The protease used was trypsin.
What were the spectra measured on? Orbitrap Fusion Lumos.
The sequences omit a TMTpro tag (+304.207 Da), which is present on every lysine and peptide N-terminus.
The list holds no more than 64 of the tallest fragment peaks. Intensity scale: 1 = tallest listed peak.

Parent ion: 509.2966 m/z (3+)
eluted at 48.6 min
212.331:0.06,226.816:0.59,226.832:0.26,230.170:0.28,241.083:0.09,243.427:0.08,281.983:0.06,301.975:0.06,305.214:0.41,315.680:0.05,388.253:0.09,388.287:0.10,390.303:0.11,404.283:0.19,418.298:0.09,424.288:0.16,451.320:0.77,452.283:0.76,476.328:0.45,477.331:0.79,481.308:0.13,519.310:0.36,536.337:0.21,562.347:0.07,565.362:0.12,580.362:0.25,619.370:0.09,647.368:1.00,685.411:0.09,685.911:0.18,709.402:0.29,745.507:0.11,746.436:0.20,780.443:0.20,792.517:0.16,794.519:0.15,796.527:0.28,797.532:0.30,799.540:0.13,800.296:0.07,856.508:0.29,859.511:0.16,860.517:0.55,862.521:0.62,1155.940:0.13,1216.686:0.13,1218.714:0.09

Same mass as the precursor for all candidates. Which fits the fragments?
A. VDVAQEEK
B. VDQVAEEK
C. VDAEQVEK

B
How many b and y ions match? 5 for A, 8 for B and 4 for C.

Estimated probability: 99%
Peak identities:
m/z 305.214: intact tag
m/z 404.283: b1
m/z 451.320: y1
m/z 519.310: b2
m/z 562.347: y2-H2O
m/z 580.362: y2
m/z 619.370: a3
m/z 647.368: b3
m/z 709.402: y3
m/z 746.436: b4
m/z 780.443: y4